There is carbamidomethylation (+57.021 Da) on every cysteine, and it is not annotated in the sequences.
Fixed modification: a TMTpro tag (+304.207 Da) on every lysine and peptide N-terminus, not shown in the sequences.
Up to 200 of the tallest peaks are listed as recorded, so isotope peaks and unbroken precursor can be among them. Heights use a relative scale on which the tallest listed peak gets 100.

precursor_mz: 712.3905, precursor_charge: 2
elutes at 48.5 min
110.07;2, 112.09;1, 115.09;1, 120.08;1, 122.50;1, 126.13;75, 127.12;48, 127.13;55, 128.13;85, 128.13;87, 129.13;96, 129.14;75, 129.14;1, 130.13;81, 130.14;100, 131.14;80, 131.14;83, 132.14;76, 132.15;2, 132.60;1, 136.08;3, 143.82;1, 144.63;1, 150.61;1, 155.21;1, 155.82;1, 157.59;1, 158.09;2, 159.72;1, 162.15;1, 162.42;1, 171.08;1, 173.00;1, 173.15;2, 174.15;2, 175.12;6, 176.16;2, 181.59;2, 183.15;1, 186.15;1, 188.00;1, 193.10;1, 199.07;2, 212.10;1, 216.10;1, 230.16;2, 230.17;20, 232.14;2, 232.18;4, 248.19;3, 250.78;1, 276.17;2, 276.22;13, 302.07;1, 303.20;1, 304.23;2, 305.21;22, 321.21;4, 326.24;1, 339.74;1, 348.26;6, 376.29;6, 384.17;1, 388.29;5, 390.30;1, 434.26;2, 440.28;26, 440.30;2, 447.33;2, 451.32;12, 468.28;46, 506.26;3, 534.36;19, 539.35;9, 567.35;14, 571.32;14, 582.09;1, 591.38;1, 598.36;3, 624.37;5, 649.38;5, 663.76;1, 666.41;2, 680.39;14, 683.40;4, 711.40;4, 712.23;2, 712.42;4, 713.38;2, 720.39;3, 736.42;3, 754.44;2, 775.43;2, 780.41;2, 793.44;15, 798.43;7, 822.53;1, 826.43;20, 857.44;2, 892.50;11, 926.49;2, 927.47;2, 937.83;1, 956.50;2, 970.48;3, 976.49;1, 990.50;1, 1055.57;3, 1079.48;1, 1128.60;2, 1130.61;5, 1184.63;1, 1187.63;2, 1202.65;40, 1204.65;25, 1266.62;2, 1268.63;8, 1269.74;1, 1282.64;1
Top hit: YVGSDM[Oxidation]K (prob. 0.95)
Chemical formula: C50[13C]14H104N10[15N]4O19S | Matched intensity: 81% | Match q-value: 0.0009 | Protein match: Prolow-density lipoprotein receptor-related protein 1 (Lrp1, Q91ZX7) | Residues: 2449-2455 | Neutral mass: 1422.766 Da | Residues whose order the peaks leave open: S4-D5
Identified fragments:
- 126.13: reporter ion
- 127.12: reporter ion
- 127.13: reporter ion
- 128.13: reporter ion
- 128.13: reporter ion
- 129.13: reporter ion
- 129.14: reporter ion
- 129.14: reporter ion
- 130.13: reporter ion
- 130.14: reporter ion
- 131.14: reporter ion
- 131.14: reporter ion
- 132.14: reporter ion
- 132.15: reporter ion
- 136.08: imm Y
- 305.21: intact tag
- 440.28: a1
- 451.32: y1
- 468.28: b1
- 534.36: y2-CH4SO
- 539.35: a2
- 567.35: b2
- 598.36: y2
- 624.37: b3
- 649.38: y3-CH4SO
- 680.39: precursor-CH4SO²⁺
- 736.42: y4-CH4SO
- 793.44: y5-CH4SO
- 798.43: a5
- 826.43: b5
- 857.44: y5
- 892.50: y6-CH4SO
- 956.50: y6

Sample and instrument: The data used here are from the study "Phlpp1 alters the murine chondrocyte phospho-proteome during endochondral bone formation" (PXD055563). Sample origin: Mus musculus. The study asks whether the phosphatases Phlpp1 and Phlpp2 regulate endochondral ossification and how their loss changes chondrocyte signaling. Chondrocytes from wild type, Phlpp1-/-, Phlpp2-/- and Phlpp1/2 double knockout mice were profiled by TMTpro-multiplexed total and phospho-proteomics, alongside transcriptomics. Conditions of this sample: material: chondrocytes; extract: total protein (unenriched); fraction: 06. Proteolysis: trypsin. Data were collected on Orbitrap Fusion Lumos.